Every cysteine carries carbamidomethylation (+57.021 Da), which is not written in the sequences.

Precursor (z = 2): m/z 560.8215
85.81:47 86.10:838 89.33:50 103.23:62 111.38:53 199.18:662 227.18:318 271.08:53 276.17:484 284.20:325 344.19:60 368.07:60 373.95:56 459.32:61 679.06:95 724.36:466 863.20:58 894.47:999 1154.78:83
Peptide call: IIGIYGIDTR 90%
Calculated mass: 1119.6288 Da | Explained intensity: 85% | Cleavages seen: 4 of 9 | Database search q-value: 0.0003 | Organism: Synechocystis sp. | Precursor neutral mass: 1119.628 Da | Residues the ladder does not order: Y5-D8, T9-R10
Annotated peaks:
| m/z | ion |
|---|---|
| 86.10 | imm L/I |
| 199.18 | a2 |
| 227.18 | b2 |
| 276.17 | y2 |
| 284.20 | b3 |
| 724.36 | y6 |
| 894.47 | y8 |

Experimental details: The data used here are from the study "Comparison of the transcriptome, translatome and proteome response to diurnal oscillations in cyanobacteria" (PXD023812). Sample organism: Synechocystis sp. PCC 6803 substr. GT-I. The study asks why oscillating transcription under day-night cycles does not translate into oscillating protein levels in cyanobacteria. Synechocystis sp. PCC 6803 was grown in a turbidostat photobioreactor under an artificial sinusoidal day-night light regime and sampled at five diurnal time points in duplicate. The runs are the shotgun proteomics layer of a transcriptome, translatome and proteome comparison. Sample details: strain: PCC 6803 substrain GT-I; material: cells; medium: BG-11; setting: turbidostat photobioreactor, artificial day-night light regime, 7% CO2. The proteins underwent trypsin digestion. The mass spectrometer used was Q Exactive HF, with HCD as the fragmentation method.